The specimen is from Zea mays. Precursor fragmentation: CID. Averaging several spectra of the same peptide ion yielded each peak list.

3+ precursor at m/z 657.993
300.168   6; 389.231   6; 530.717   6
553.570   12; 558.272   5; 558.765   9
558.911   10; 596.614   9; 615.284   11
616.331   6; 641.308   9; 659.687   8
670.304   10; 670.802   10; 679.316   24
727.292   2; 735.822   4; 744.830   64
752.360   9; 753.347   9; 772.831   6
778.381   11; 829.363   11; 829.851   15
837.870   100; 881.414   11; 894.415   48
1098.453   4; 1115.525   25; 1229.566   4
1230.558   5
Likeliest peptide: ALIWMQNPHESFEELK, probability 0.99
PTMs: none; Monoisotopic mass: 1970.9560 Da; Order not shown by the fragments: A1-L2, P8-H9, S11-E13, E14-K16
Peak assignments: 389.231 -> y3+; 752.360 -> y6+; 881.414 -> y7+; 1115.525 -> y9+; 558.272 -> y9++; 1229.566 -> y10+; 615.284 -> y10++; 679.316 -> y11++; 744.830 -> y12++; 837.870 -> y13++; 558.911 -> y13+++; 894.415 -> y14++; 596.614 -> y14+++; 670.304 -> y11-H2O++; 670.802 -> y11-NH3++; 735.822 -> y12-H2O++; 829.363 -> y13-NH3++; 300.168 -> int. IW; 727.292 -> int. PHESFE; 829.851 -> y13-NH3++ M+1; 1230.558 -> y10+ M+1